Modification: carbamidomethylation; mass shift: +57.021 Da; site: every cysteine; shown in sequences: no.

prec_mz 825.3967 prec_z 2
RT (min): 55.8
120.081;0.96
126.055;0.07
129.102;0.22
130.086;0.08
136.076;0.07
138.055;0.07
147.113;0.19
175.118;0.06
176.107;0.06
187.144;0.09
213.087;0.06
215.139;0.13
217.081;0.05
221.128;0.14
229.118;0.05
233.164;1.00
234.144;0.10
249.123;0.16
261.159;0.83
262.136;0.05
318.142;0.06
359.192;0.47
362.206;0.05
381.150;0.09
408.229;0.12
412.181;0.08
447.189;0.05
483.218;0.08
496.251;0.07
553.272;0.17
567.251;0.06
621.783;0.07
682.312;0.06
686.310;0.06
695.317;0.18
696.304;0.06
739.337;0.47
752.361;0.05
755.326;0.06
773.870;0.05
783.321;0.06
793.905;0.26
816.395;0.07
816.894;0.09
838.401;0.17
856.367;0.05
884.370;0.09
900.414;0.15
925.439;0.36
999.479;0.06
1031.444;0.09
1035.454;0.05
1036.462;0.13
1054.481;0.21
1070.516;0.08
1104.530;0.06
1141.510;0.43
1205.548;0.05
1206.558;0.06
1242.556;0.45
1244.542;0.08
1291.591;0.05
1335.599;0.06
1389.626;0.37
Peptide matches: {"FLFTSESVGEGHPDK": 0.99}
Monoisotopic mass: 1648.7733 Da | Precursor mass error: +3.4 ppm | Intensity explained: 76% | Bonds covered: 13 of 14 | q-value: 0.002 | Measured neutral mass: 1648.779 Da | Cleavage: one end was not made by the enzyme
Labelled peaks:
120.081 Imm-F
129.102 y1-H2O
130.086 y1-NH3
147.113 y1
213.087 int PD
217.081 int SE
221.128 int FT-CO
233.164 a2
249.123 int FT
261.159 b2
262.136 y2
359.192 y3
362.206 int LFT
381.150 int GEGH
408.229 b3
496.251 y4
553.272 y5
621.783 y12(2+)
682.312 y6
686.310 y13-H2O(2+)
695.317 y13(2+)
739.337 y7
816.395 prec-H2O(2+)
816.894 prec-H2O(2+) iso1
838.401 y8
925.439 y9
1036.462 y10-H2O
1054.481 y10
1141.510 y11
1242.556 y12
1291.591 b12
1389.626 y13

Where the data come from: Digestion enzyme: trypsin. Mass spectrometer: Q Exactive HF-X. Fragmentation method: HCD.